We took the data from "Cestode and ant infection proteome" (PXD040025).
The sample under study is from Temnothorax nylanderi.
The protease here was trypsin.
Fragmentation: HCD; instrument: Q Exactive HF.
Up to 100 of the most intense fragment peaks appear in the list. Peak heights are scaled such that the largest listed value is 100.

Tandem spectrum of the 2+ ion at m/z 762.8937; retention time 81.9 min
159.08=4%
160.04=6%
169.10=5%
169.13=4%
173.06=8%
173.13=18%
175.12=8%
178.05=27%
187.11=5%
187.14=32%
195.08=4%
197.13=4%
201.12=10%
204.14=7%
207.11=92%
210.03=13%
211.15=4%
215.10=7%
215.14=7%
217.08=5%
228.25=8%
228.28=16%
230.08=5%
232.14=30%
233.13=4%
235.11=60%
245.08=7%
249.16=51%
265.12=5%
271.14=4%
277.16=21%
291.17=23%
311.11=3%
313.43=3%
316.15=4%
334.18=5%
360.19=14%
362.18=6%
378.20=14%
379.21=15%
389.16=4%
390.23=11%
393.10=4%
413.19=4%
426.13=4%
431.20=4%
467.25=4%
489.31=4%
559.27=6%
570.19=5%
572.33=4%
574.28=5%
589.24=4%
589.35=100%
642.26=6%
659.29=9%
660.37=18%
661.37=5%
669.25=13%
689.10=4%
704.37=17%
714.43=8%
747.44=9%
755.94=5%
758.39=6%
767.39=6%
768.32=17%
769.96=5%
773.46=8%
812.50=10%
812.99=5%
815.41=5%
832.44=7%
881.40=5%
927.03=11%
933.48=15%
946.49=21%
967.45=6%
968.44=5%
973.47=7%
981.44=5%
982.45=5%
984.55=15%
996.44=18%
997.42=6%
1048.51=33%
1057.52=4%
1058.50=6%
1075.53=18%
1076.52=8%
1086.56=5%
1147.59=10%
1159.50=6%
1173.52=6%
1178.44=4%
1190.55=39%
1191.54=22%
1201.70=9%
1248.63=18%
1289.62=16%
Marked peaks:
* 204.14 = y2 +GK
* 291.17 = y3 +S
* 390.23 = y4 +V
* 489.31 = y5 +V
* 660.37 = y7 +GN
* 773.46 = y8 +L
* 933.48 = y9 +C[+57.0215]
* 467.25 = y9++
* 1048.51 = y10 +D
* 1147.59 = y11 +V
* 1248.63 = y12 +T
* 277.16 = b2 +LY
* 378.20 = b3 +T
* 187.11 = y2-NH3
* 360.19 = b3-H2O
* 574.28 = b5-H2O
* 249.16 = a2
* 271.14 = internal GNV
* 316.15 = internal TVD
Rank 1: LYTVDC[+57.0215]LGNVVSGK (confidence 99%)
Mods: carbamidomethylation on C6
Precursor error: +4.9 ppm
Share of listed intensity explained: 22%
Bonds covered: 10 of 13
Observed mass: 1523.773 Da
Residues the ladder does not order: L1-Y2, G8-N9, G13-K14
Likely co-fragmented peptide: SFVDENQDPLFGR (2+, m/z 762.36): y1 175.12, y2 232.14, b2 235.11, b3 334.18, y3 379.21, y5 589.35, y9 1075.53, y10 1190.55, y11 1289.62